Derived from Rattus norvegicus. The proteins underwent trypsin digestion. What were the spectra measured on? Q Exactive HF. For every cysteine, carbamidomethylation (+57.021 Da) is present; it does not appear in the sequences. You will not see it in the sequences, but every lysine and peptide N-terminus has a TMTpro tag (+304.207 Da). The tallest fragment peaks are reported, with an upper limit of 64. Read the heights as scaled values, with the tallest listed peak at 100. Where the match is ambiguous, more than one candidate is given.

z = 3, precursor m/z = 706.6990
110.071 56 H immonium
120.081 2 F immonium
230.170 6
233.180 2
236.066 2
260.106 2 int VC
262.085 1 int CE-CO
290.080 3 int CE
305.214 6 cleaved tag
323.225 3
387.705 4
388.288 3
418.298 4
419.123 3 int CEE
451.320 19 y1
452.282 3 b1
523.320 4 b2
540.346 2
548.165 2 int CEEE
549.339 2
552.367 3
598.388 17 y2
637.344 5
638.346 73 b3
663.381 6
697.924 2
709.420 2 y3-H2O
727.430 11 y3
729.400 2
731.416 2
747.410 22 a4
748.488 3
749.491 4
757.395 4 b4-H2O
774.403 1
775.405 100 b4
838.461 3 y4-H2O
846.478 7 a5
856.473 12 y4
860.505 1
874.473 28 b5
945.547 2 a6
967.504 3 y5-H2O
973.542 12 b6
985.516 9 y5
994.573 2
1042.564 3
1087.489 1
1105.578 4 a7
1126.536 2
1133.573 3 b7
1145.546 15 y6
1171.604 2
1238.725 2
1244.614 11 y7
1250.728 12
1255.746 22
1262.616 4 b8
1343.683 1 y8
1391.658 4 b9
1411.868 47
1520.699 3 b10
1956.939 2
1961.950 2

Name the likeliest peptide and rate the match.
FADHVVCEEEFK
Estimated confidence: 99%